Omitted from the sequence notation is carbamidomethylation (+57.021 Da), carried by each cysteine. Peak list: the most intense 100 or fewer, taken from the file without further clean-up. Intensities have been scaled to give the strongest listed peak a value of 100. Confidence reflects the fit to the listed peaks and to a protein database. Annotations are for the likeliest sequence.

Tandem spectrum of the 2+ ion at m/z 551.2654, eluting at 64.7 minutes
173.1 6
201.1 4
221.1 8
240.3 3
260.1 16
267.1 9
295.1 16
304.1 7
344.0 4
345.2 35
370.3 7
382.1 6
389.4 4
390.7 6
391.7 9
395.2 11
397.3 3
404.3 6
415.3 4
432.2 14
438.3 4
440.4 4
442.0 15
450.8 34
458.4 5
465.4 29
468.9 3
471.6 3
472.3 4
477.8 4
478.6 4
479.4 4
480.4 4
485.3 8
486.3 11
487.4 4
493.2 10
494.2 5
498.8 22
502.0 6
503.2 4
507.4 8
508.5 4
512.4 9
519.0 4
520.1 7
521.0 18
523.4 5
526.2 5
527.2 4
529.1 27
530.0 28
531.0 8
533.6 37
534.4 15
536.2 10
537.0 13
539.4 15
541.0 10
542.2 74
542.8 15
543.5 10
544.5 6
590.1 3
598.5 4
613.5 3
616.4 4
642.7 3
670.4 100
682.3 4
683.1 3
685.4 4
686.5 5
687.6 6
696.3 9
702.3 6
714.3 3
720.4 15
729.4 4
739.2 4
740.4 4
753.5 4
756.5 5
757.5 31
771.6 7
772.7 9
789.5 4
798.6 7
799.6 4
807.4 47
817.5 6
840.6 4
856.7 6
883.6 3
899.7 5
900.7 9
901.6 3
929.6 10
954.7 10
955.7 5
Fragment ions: 345.2 = y3 +PTK, 458.4 = y4 +I, 670.4 = y6 +PD, 929.6 = y8 +MQ, 465.4 = y8++, 173.1 = b1 +(carb)-E, 304.1 = b2 +M, 432.2 = b3 +Q, 529.1 = b4 +P, 757.5 = b6 +DI, 440.4 = y4-H2O, 415.3 = b3-NH3, 512.4 = b4-NH3, 542.2 = precursor-H2O++
Leading candidate: (carb)-EMQPDIPTK [fairly high, 90%]
Mods: carbamylation on the N-terminus | Molecular formula: C46H76N12O17S | Calculated monoisotopic mass: 1100.5172 Da | Matched intensity: 34% | Bonds covered: 6 of 8 | From protein: Lipoyl synthase (lipA, O32129) | Taxon: Bacillus subtilis | Residues whose order the peaks leave open: P7-K9

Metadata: Organism of origin: Bacillus subtilis subsp. subtilis str. 168. Conditions of this sample: strain: 168 trp+; material: cells; extract: Lys-C digest; method: LTQ Orbitrap Elite, CID. Fragmented by CID. Fragment tolerance: 0.5 m/z.